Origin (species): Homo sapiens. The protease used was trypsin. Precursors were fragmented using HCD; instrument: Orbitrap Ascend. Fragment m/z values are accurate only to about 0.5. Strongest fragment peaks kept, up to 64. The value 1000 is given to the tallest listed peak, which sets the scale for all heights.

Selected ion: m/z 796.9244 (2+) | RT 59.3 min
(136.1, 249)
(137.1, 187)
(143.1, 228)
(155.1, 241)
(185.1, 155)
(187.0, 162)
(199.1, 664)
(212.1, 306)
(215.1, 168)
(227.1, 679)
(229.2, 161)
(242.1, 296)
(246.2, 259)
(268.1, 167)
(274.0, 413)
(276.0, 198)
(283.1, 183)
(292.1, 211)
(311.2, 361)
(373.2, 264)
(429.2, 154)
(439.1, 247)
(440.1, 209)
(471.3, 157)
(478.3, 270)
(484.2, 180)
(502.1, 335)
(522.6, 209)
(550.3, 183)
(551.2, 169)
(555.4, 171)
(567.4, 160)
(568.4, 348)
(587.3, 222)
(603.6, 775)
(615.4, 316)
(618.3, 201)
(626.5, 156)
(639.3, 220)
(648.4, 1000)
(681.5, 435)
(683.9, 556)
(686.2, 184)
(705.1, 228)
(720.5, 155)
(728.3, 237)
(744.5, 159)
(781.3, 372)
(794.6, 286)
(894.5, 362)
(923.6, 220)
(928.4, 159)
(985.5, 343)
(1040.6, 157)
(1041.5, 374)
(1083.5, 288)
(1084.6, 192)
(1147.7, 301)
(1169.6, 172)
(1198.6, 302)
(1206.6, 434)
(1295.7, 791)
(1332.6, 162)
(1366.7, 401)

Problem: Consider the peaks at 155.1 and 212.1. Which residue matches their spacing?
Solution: Measured gap 57.0 versus residue mass 57.0: a match to glycine (G).

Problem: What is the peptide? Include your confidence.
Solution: LLAPDC(+57.02)EIIQEVGK(+8.01)
Reliability: confident, 99%
Other candidates: none found

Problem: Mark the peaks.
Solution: y1 (155.1), a2 (199.1), y2 (212.1), b2 (227.1), y3 (311.2), y5-H2O (550.3), y5 (568.4), y11-H2O++ (639.3), y11++ (648.4), y6 (681.5), y12++ (683.9), b7-H2O (781.3), y7 (794.6), y8 (923.6), y9 (1083.5), y9 iso1 (1084.6), y10 (1198.6), y11 (1295.7), y12 (1366.7)

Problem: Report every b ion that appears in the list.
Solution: b2.

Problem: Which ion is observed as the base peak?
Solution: What appears at m/z 648.4 is y11++, namely the last 11 residues (PDCEIIQEVGK), charge 2+.